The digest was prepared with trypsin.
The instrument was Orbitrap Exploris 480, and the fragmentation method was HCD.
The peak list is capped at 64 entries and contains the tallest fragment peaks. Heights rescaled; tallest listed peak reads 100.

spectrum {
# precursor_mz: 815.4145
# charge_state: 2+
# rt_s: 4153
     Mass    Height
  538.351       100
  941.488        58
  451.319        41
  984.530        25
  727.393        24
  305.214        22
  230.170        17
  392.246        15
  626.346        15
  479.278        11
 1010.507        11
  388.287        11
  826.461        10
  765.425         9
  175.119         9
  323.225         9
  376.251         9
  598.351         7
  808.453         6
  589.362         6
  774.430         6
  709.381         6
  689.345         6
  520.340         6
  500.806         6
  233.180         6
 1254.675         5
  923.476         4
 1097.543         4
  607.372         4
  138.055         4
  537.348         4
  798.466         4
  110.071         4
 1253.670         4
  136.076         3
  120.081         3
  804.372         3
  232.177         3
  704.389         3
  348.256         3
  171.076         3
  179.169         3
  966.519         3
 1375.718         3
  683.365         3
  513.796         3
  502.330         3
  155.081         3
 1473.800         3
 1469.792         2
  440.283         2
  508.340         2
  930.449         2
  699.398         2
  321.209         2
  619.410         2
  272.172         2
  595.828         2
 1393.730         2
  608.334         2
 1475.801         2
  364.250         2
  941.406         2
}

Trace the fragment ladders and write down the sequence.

Neutral mass 1628.814 Da (precursor m/z 815.4145, 2+).

The y-ion series, read from the C-terminus, with a start of 19.018 (water plus a proton):
y1 451.319: +432.301 = K(+304.21)
y2 538.351: +87.032 = S
y3 689.345: +150.994 = C(+47.98)
y4 804.372: +115.027 = D
Between the last y ion and the whole peptide (MH+): 825.45 = a stretch of undetermined residues

b ions read from the N-terminal end; the starting point is a proton (1.007):
b1 392.246: +391.239 = S with the terminal +304.21
b2 479.278: +87.032 = S
b3 626.346: +147.068 = F
b4 727.393: +101.047 = T
b5 826.461: +99.068 = V
b6 941.488: +115.027 = D
Going from the last b ion to the whole peptide (MH+ minus water): 670.32 = a stretch of undetermined residues

Record: peptide [TMTpro]-SSFTVDC[Trioxidation]SK[TMTpro], matched; mass 1628.821 Da, calculated.

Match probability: 90%
Peak labels: 120.081: imm. F, 305.214: whole tag, 364.250: a1, 392.246: b1, 451.319: y1, 479.278: b2, 520.340: y2-H2O, 538.351: y2, 598.351: a3, 608.334: b3-H2O, 626.346: b3, 689.345: y3, 699.398: a4, 709.381: b4-H2O, 727.393: b4, 798.466: a5, 804.372: y4, 808.453: b5-H2O, 826.461: b5, 923.476: b6-H2O, 941.488: b6